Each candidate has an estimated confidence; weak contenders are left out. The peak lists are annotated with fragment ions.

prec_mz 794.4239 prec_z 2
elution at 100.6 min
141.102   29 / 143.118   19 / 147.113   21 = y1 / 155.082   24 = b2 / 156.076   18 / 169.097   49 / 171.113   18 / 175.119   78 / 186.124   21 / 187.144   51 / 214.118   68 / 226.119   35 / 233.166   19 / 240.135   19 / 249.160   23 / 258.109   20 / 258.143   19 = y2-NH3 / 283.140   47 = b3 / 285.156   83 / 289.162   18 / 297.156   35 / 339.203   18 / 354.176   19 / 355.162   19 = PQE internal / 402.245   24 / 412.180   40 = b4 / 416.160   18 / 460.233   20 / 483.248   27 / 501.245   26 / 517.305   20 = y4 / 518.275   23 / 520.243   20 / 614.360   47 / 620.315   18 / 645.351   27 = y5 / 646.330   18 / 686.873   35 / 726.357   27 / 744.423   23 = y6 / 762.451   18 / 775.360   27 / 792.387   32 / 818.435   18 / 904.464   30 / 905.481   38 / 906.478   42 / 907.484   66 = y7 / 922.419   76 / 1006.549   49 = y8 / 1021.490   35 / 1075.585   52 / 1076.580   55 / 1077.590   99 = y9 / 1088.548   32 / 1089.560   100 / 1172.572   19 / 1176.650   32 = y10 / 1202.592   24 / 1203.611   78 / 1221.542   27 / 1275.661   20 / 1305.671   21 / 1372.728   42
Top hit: GPQEVAVYVQEIQK [very high, 99%]
Modifications: none
Chemical formula: C71H114N18O23
Mass error: +1.8 ppm
Cleavages seen: 10 of 13
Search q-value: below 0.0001
Source protein: Early endosome antigen 1 (Eea1, A0A8I6AIN6)
Neutral mass: 1586.833 Da
Likely also present: VNAVNPTVVMTPMGR/2 at m/z 793.41, with 175.119 [y1]; 214.118 [b2]; 285.156 [b3]; 460.233 [y4]; 1088.548 [y10]; 1202.592 [y11]

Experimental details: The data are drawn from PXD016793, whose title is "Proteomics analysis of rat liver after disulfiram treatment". The sample originates from Rattus norvegicus. Recorded for this sample: strain: Sprague-Dawley; material: liver; treatment: none (standard diet alone); dose: 0 mg/kg body weight; medium: standard diet; time: 12 weeks. Protease used: trypsin. The fragmentation method was HCD, and the measurements were made on Q Exactive.